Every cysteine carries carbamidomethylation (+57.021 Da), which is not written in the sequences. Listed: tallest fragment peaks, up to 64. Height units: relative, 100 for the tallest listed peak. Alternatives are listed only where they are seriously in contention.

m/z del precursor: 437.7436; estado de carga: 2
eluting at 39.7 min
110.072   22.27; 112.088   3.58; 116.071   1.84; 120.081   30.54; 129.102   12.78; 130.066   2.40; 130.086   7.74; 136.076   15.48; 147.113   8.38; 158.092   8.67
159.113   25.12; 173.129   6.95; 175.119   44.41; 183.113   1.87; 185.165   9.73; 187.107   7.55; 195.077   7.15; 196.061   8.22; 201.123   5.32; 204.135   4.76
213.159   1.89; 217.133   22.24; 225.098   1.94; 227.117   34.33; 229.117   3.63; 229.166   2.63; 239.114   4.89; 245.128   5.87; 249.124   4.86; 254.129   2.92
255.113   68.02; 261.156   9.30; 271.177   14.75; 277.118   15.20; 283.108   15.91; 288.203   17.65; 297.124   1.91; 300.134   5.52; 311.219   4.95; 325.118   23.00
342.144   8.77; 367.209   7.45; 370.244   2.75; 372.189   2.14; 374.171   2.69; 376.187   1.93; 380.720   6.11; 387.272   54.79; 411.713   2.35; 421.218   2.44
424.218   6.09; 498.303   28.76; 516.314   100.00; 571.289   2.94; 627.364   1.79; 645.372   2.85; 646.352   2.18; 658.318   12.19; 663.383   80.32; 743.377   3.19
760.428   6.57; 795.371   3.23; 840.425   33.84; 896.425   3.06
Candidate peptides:
- NPFEVIR (secure, 99%)
Formula: C40H63N11O11
Precursor mass error: +2.1 ppm
Matched intensity: 55%
Backbone bonds with an ion: 6 of 6
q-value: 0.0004
Peak annotations:
112.09: imm R-NH3
120.08: imm F
158.09: y1-NH3
175.12: y1
185.17: internal VI-CO
195.08: b2-NH3
213.16: internal VI
217.13: internal PF-CO
229.12: internal EV
245.13: internal PF
249.12: internal FE-CO
271.18: y2-NH3
277.12: internal FE
288.20: y2
342.14: b3-NH3
370.24: y3-NH3
374.17: internal PFE
376.19: internal FEV
380.72: y6++
387.27: y3
498.30: y4-H2O
516.31: y4
645.37: y5-H2O
646.35: y5-NH3
663.38: y5
Further peaks fit a co-eluting peptide: LSVLTHSFYGGK (3+, m/z 436.90): y1 147.11, b2 201.12, y2 204.14, y3 261.16, y4 424.22, y5 571.29, y6 658.32, y8 896.43

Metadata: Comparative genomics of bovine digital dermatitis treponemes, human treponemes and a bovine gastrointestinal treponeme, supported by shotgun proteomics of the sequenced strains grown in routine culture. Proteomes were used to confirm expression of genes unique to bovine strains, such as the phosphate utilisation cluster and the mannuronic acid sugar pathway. Sample conditions: organism: Treponema pedis; material: cell pellet. The peptides come from proteins digested with trypsin. Measurements were performed with Q Exactive as the instrument.